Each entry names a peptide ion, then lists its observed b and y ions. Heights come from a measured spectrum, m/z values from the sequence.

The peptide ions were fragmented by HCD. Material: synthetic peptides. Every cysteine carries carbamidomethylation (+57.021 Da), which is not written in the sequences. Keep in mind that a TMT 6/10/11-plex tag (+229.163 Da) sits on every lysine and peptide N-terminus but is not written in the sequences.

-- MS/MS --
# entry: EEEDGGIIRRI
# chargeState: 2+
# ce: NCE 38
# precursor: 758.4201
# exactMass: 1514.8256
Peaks
m/z=732.32; rel=100; annotation=b4
m/z=692.87; rel=97; annotation=b10^2
m/z=784.52; rel=53; annotation=y7
m/z=359.21; rel=22; annotation=b1
m/z=488.26; rel=22; annotation=b2
m/z=959.45; rel=22; annotation=b7
m/z=846.37; rel=18; annotation=b6
m/z=288.20; rel=17; annotation=y2
m/z=617.30; rel=17; annotation=b3
m/z=392.76; rel=14; annotation=y7^2
m/z=614.82; rel=14; annotation=b9^2
m/z=1228.64; rel=13; annotation=b9
m/z=1072.54; rel=10; annotation=b8
m/z=579.32; rel=9; annotation=y10^2
m/z=444.30; rel=5; annotation=y3

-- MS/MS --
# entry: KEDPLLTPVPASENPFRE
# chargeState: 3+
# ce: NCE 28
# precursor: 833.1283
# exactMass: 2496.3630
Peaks
m/z=416.25; rel=100; annotation=b3^2
m/z=628.39; rel=49; annotation=b7^2
m/z=577.86; rel=28; annotation=b6^2
m/z=726.45; rel=23; annotation=b9^2
m/z=1046.49; rel=21; annotation=y9
m/z=1242.61; rel=17; annotation=y11
m/z=521.32; rel=16; annotation=b5^2
m/z=523.75; rel=16; annotation=y9^2
m/z=833.94; rel=6; annotation=y15^2
m/z=621.81; rel=5; annotation=y11^2
m/z=831.50; rel=5; annotation=b3
m/z=1255.77; rel=4; annotation=b7
m/z=1343.66; rel=4; annotation=y12
m/z=1666.88; rel=4; annotation=y15
m/z=662.33; rel=3; annotation=y5
m/z=672.33; rel=3; annotation=y12^2
m/z=1154.72; rel=3; annotation=b6
m/z=548.28; rel=2; annotation=y4
m/z=676.91; rel=2; annotation=b8^2
m/z=878.40; rel=2; annotation=y7
m/z=358.74; rel=1; annotation=b2^2
m/z=464.78; rel=1; annotation=b4^2
m/z=1041.63; rel=1; annotation=b5
m/z=1145.56; rel=1; annotation=y10
m/z=1451.89; rel=1; annotation=b9
m/z=1456.74; rel=1; annotation=y13

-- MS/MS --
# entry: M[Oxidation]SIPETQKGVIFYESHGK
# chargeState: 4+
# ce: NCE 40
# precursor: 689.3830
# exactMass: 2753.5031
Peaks
m/z=433.30; rel=100; annotation=y2
m/z=285.68; rel=33; annotation=y3^2
m/z=657.39; rel=31; annotation=y4
m/z=570.36; rel=26; annotation=y3
m/z=376.28; rel=24; annotation=y1
m/z=577.32; rel=21; annotation=b3
m/z=786.43; rel=16; annotation=y5
m/z=773.44; rel=15; annotation=b10^2
m/z=723.90; rel=14; annotation=b9^2
m/z=329.20; rel=12; annotation=y4^2
m/z=829.98; rel=11; annotation=b11^2
m/z=949.49; rel=11; annotation=y6
m/z=464.24; rel=10; annotation=b2
m/z=1096.56; rel=10; annotation=y7
m/z=803.42; rel=5; annotation=b5
m/z=377.21; rel=4; annotation=b1
m/z=695.39; rel=4; annotation=b8^2
m/z=903.52; rel=4; annotation=b12^2
m/z=1089.60; rel=4; annotation=y15^2
m/z=1209.65; rel=4; annotation=y8
m/z=475.25; rel=3; annotation=y6^2
m/z=393.72; rel=2; annotation=y5^2
m/z=548.78; rel=2; annotation=y7^2
m/z=726.74; rel=2; annotation=y15^3
m/z=764.43; rel=2; annotation=y16^3
m/z=976.55; rel=2; annotation=y13^2
m/z=1049.57; rel=2; annotation=b14^2
m/z=1365.74; rel=2; annotation=y10
m/z=862.00; rel=1; annotation=y11^2
m/z=926.03; rel=1; annotation=y12^2
m/z=1189.66; rel=1; annotation=y17^2

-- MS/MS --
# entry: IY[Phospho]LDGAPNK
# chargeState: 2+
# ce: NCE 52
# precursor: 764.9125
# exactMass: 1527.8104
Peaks
m/z=343.25; rel=100; annotation=b1
m/z=376.28; rel=44; annotation=y1
m/z=587.37; rel=41; annotation=y3
m/z=586.28; rel=37; annotation=b2
m/z=814.39; rel=21; annotation=b4
m/z=490.32; rel=20; annotation=y2
m/z=871.42; rel=9; annotation=b5
m/z=699.37; rel=5; annotation=b3
m/z=715.43; rel=5; annotation=y5
m/z=658.41; rel=3; annotation=y4

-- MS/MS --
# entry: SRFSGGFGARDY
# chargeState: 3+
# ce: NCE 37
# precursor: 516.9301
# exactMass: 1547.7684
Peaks
m/z=513.27; rel=100; annotation=b8^2
m/z=581.27; rel=96; annotation=y5
m/z=548.79; rel=51; annotation=b9^2
m/z=842.38; rel=48; annotation=y8
m/z=929.41; rel=37; annotation=y9
m/z=785.36; rel=33; annotation=y7
m/z=237.16; rel=29; annotation=b2^2
m/z=728.34; rel=28; annotation=y6
m/z=484.76; rel=20; annotation=b7^2
m/z=1076.48; rel=19; annotation=y10
m/z=182.08; rel=18; annotation=y1
m/z=297.11; rel=12; annotation=y2
m/z=411.23; rel=11; annotation=b6^2
m/z=524.25; rel=11; annotation=y4
m/z=1025.54; rel=9; annotation=b8
m/z=310.69; rel=7; annotation=b3^2
m/z=317.20; rel=5; annotation=b1
m/z=453.21; rel=5; annotation=y3
m/z=616.79; rel=5; annotation=y11^2
m/z=354.21; rel=4; annotation=b4^2
m/z=364.67; rel=4; annotation=y6^2
m/z=821.45; rel=4; annotation=b6
m/z=1096.57; rel=4; annotation=b9
m/z=382.72; rel=3; annotation=b5^2
m/z=620.37; rel=2; annotation=b3

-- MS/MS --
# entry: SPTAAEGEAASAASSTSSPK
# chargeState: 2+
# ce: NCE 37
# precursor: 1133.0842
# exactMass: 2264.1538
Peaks
m/z=473.33; rel=100; annotation=y2
m/z=317.20; rel=43; annotation=b1
m/z=586.34; rel=23; annotation=b4
m/z=786.42; rel=22; annotation=b6
m/z=560.36; rel=21; annotation=y3
m/z=657.38; rel=19; annotation=b5
m/z=647.39; rel=17; annotation=y4
m/z=922.50; rel=15; annotation=y7
m/z=972.48; rel=15; annotation=b8
m/z=515.30; rel=13; annotation=b3
m/z=1043.52; rel=13; annotation=b9
m/z=376.28; rel=12; annotation=y1
m/z=748.44; rel=10; annotation=y5
m/z=835.47; rel=10; annotation=y6
m/z=993.54; rel=10; annotation=y8
m/z=1114.56; rel=9; annotation=b10
m/z=1151.61; rel=9; annotation=y10
m/z=1064.58; rel=7; annotation=y9
m/z=843.44; rel=6; annotation=b7
m/z=1222.65; rel=6; annotation=y11
m/z=1201.59; rel=5; annotation=b11
m/z=1293.68; rel=4; annotation=y12
m/z=1343.66; rel=4; annotation=b13
m/z=1479.75; rel=4; annotation=y14
m/z=1272.63; rel=3; annotation=b12
m/z=974.99; rel=2; annotation=y19^2
m/z=1430.70; rel=2; annotation=b14
m/z=414.26; rel=1; annotation=b2
m/z=1608.79; rel=1; annotation=y15

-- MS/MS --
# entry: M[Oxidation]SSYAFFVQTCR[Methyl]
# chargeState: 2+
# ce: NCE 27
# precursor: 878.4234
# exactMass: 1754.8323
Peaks
m/z=824.41; rel=100; annotation=y6
m/z=1379.64; rel=81; annotation=y11
m/z=377.21; rel=72; annotation=b1
m/z=1042.51; rel=49; annotation=y8
m/z=189.13; rel=46; annotation=y1
m/z=971.48; rel=41; annotation=y7
m/z=1079.51; rel=39; annotation=b7
m/z=1178.58; rel=39; annotation=b8
m/z=1292.61; rel=38; annotation=y10
m/z=932.44; rel=33; annotation=b6
m/z=1205.58; rel=28; annotation=y9
m/z=578.27; rel=27; annotation=y4
m/z=785.37; rel=27; annotation=b5
m/z=714.33; rel=23; annotation=b4
m/z=677.34; rel=22; annotation=y5
m/z=464.24; rel=19; annotation=b2
m/z=1306.63; rel=18; annotation=b9
m/z=551.27; rel=17; annotation=b3

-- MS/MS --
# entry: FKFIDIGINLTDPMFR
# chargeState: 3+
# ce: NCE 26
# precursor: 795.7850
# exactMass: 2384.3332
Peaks
m/z=550.28; rel=100; annotation=y4
m/z=918.54; rel=68; annotation=b12^2
m/z=555.34; rel=57; annotation=b5^2
m/z=640.39; rel=28; annotation=b7^2
m/z=753.96; rel=25; annotation=b9^2
m/z=696.94; rel=16; annotation=b8^2
m/z=611.88; rel=12; annotation=b6^2
m/z=810.50; rel=12; annotation=b10^2
m/z=993.48; rel=10; annotation=y8
m/z=1276.67; rel=10; annotation=y11
m/z=497.83; rel=9; annotation=b4^2
m/z=1163.59; rel=9; annotation=y10
m/z=175.12; rel=6; annotation=y1
m/z=766.36; rel=6; annotation=y6
m/z=1109.68; rel=6; annotation=b5
m/z=441.29; rel=4; annotation=b3^2
m/z=879.44; rel=4; annotation=y7
m/z=1106.57; rel=4; annotation=y9
m/z=367.75; rel=3; annotation=b2^2
m/z=665.31; rel=3; annotation=y5
m/z=861.02; rel=3; annotation=b11^2
m/z=1279.78; rel=3; annotation=b7
m/z=1391.70; rel=3; annotation=y12
m/z=1005.06; rel=1; annotation=y15^2
m/z=1222.76; rel=1; annotation=b6

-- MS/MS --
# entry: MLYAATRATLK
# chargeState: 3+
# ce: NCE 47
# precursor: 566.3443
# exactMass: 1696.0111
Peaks
m/z=376.28; rel=100; annotation=y1
m/z=474.29; rel=73; annotation=b2
m/z=361.21; rel=64; annotation=b1
m/z=637.36; rel=54; annotation=b3
m/z=708.40; rel=44; annotation=b4
m/z=489.36; rel=37; annotation=y2
m/z=661.44; rel=26; annotation=y4
m/z=590.41; rel=25; annotation=y3
m/z=779.43; rel=22; annotation=b5
m/z=518.79; rel=14; annotation=b7^2
m/z=880.48; rel=11; annotation=b6

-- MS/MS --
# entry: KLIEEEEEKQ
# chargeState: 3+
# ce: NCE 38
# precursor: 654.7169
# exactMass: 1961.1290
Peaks
m/z=350.76; rel=100; annotation=b2^2
m/z=471.82; rel=85; annotation=b4^2
m/z=407.30; rel=74; annotation=b3^2
m/z=536.34; rel=73; annotation=b5^2
m/z=600.87; rel=70; annotation=b6^2
m/z=504.33; rel=57; annotation=y2
m/z=633.38; rel=56; annotation=y3
m/z=665.39; rel=52; annotation=b7^2
m/z=294.22; rel=50; annotation=b1^2
m/z=147.08; rel=49; annotation=y1
m/z=729.91; rel=44; annotation=b8^2
m/z=1149.55; rel=39; annotation=y7
m/z=762.42; rel=27; annotation=y4
m/z=891.46; rel=27; annotation=y5
m/z=1020.50; rel=26; annotation=y6
m/z=587.43; rel=25; annotation=b1
m/z=1262.63; rel=16; annotation=y8
m/z=700.51; rel=15; annotation=b2
m/z=1071.68; rel=12; annotation=b5
m/z=942.64; rel=10; annotation=b4
m/z=1200.72; rel=10; annotation=b6
m/z=1458.81; rel=9; annotation=b8

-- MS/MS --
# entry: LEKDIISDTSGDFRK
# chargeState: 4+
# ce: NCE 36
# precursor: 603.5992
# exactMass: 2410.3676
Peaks
m/z=340.23; rel=100; annotation=y3^2
m/z=472.79; rel=27; annotation=b4^2
m/z=866.97; rel=21; annotation=b12^2
m/z=686.91; rel=20; annotation=b8^2
m/z=520.29; rel=17; annotation=y7^2
m/z=376.28; rel=11; annotation=y1
m/z=529.34; rel=10; annotation=b5^2
m/z=585.88; rel=8; annotation=b6^2
m/z=734.40; rel=5; annotation=y11^2
m/z=472.30; rel=4; annotation=b2
m/z=621.32; rel=4; annotation=y9^2
m/z=677.86; rel=3; annotation=y10^2
m/z=343.25; rel=2; annotation=b1
m/z=629.39; rel=2; annotation=b7^2
m/z=647.37; rel=2; annotation=y13^3
m/z=690.38; rel=2; annotation=y14^3
m/z=737.43; rel=2; annotation=b9^2
m/z=415.28; rel=1; annotation=b3^2

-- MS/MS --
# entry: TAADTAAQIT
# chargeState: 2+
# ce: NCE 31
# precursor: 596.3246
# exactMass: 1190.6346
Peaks
m/z=760.40; rel=100; annotation=b6
m/z=959.50; rel=99; annotation=b8
m/z=831.44; rel=83; annotation=b7
m/z=689.37; rel=61; annotation=b5
m/z=588.32; rel=35; annotation=b4
m/z=233.15; rel=14; annotation=y2
m/z=473.29; rel=8; annotation=b3
m/z=120.07; rel=6; annotation=y1
m/z=402.26; rel=4; annotation=b2